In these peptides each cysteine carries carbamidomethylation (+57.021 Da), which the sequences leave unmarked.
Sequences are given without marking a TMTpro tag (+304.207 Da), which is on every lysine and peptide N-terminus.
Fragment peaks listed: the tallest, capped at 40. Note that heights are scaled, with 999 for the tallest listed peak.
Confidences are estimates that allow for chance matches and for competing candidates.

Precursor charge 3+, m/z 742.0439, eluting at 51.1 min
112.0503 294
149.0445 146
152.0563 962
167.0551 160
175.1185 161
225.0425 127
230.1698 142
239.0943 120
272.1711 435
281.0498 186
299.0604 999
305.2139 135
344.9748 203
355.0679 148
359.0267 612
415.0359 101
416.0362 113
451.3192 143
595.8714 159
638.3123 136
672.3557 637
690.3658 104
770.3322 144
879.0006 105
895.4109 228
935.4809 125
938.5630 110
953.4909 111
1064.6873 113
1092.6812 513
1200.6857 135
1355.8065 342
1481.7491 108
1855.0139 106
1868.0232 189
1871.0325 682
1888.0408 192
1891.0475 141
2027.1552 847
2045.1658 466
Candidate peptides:
#1 VKQEPPS[+79.9663]PPHS[+79.9663]PR (fairly high, 90%)
Theoretical neutral mass: 2223.1100 Da | Precursor error: -0.0 ppm | Intensity explained: 15% | Species: Mus musculus | Residues the ladder does not order: V1-P5, P6-S7, P8-S11
Identified fragments: y1 175.1185, y2 272.1711, tag ion 305.2139, b5^2 595.8714, y6-98 672.3557, y6 770.3322

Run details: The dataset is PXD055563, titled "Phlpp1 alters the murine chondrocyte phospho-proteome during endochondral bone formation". Sample from Mus musculus. Recorded for this sample: material: chondrocytes; extract: phosphopeptide enriched (Fe-NTA); fraction: 01. Cleaved with trypsin. Acquisition was done on Orbitrap Fusion Lumos.